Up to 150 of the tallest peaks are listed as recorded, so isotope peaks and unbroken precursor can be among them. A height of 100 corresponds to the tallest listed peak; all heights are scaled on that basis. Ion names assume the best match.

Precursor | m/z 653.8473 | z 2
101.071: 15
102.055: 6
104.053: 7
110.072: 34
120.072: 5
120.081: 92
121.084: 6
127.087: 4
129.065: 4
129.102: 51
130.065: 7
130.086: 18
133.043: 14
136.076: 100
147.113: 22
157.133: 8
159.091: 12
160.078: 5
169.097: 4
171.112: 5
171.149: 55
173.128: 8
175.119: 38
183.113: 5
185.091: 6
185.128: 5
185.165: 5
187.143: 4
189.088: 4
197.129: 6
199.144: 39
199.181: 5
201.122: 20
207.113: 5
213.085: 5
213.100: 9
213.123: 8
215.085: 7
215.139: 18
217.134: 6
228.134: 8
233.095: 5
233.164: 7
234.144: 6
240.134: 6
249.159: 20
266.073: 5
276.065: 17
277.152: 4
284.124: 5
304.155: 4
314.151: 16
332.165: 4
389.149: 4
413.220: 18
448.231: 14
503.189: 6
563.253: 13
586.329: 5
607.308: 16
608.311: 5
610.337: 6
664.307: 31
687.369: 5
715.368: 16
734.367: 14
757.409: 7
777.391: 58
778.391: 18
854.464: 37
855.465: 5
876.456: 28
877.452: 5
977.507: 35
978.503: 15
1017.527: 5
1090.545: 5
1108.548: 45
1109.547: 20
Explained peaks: 104.053 (immonium M), 133.043 (immonium C(cam)), 171.149 (a(2)+), 175.119 (y(1)+), 199.144 (b(2)+), 314.151 (internal-VMT-H2O), 332.165 (internal-VMT), 413.220 (b(4)-H2O+), 448.231 (y(3)+), 664.307 (y(5)+), 777.391 (y(6)+), 778.391 (y(6)+ iso1), 876.456 (y(7)+), 877.452 (y(7)+ iso1), 977.507 (y(8)+), 978.503 (y(8)+ iso1), 1090.545 (y(9)-H2O+), 1108.548 (y(9)+), 1109.547 (y(9)+ iso1)
Shortlist:
1. VVMTVLTDC[Carbamidomethyl]IR: very high, 99%
Precursor neutral mass: 1305.680 Da
Apparently also in the isolation window: C[Carbamidomethyl]DLNPADGTYPFGALGHR (3+, m/z 654.30): 276.065 (b(2)+), 389.149 (b(3)+), 503.189 (b(4)+), 610.337 (y(6)+), 757.409 (y(7)+), 854.464 (y(8)+), 1017.527 (y(9)+)

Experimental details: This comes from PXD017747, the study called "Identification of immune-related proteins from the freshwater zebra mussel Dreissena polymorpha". Sample species: Dreissena polymorpha. The digest was prepared with trypsin. Tandem mass spectra were obtained on Q Exactive HF.